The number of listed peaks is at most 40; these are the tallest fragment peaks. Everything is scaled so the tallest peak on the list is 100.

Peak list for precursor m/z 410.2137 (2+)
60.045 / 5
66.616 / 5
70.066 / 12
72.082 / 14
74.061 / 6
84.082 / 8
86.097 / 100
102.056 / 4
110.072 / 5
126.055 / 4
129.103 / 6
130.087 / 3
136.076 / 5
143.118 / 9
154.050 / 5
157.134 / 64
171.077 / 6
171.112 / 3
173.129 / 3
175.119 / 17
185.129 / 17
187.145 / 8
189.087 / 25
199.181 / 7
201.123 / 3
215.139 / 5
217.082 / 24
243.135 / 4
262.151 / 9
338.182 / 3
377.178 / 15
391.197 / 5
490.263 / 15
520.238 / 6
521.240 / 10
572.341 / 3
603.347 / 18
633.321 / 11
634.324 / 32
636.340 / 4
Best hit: SELISDR (prob. 0.98)
Modified residues: none; Monoisotopic mass: 818.4134 Da; Backbone bonds with an ion: 4 of 6; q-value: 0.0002
Assignments:
mz,ion
60.045,a1
86.097,immonium L/I
102.056,immonium E
173.129,internal IS-CO
175.119,y1
189.087,a2
201.123,internal IS
215.139,internal EL-CO
217.082,b2
243.135,internal EL
377.178,y3
490.263,y4
603.347,y5

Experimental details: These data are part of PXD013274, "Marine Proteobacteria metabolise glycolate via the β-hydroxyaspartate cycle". The material is from Paracoccus denitrificans PD1222. Mid-exponential cells in minimal medium with succinate or glycolate; SDS lysis with heat and sonication, TCEP reduction, iodoacetamide alkylation, SP3 cleanup, trypsin digestion, C18 desalting; LC-MS/MS on Q Exactive. Recorded for this sample: strain: PD1222; material: cells; time: mid-exponential phase; extract: SDS lysate, tryptic peptides (SP3). The sample was digested using trypsin. Spectra were acquired on Q Exactive.